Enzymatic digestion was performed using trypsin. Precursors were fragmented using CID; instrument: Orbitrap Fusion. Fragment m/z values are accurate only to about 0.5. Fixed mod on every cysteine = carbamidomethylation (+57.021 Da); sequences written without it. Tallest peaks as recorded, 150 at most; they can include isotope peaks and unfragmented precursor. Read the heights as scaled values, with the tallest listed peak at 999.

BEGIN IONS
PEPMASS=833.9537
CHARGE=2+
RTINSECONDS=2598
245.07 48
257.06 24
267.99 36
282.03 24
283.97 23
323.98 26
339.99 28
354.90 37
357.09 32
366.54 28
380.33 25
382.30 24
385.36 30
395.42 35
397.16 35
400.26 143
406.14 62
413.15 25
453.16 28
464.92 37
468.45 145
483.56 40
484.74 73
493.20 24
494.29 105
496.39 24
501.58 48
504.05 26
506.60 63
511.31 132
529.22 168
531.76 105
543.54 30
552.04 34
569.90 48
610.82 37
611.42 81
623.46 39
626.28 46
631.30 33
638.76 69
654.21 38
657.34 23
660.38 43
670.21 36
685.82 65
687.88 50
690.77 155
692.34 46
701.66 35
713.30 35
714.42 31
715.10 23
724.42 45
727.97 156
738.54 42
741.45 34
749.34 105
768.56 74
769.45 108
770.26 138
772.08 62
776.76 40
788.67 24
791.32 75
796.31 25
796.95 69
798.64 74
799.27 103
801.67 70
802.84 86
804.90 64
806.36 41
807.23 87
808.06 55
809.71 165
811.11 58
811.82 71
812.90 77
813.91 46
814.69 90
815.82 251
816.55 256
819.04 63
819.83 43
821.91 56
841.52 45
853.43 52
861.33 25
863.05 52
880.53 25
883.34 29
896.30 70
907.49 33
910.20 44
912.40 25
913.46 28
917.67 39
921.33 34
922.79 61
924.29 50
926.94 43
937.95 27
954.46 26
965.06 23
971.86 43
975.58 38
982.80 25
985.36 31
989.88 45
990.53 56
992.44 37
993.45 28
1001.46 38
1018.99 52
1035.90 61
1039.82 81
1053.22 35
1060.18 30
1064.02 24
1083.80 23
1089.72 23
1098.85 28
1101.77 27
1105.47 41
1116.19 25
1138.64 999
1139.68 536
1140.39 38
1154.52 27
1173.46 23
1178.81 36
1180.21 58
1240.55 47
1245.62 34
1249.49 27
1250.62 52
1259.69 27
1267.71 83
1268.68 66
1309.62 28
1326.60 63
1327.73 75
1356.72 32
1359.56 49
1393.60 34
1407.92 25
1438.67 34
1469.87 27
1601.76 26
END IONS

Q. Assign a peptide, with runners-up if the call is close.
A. {"LVQSTPAEALQEPQR": "99%"}

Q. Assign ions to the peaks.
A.
- y10, 1138.64
- y10 13C, 1139.68
- y4 or b5, 529.22
- y13++, 727.97
- y3, 400.26
- y6, 770.26
- b5-H2O or y4-H2O, 511.31
- b12, 1267.71
- y11-H2O++, 611.42
- b12 13C, 1268.68
- y12, 1326.60
- b12-NH3, 1250.62
- b6, 626.28
- y7, 841.52
- y12-NH3, 1309.62
- b9-NH3, 880.53
- y5, 657.34

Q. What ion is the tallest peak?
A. That peak, m/z 1138.64, is y10: the last 10 residues (PAEALQEPQR), charge 1+.

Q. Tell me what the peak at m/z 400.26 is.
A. The ion at m/z 400.26 is y3, corresponding to the last 3 residues (PQR), charge 1+.

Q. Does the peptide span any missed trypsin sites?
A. No, none.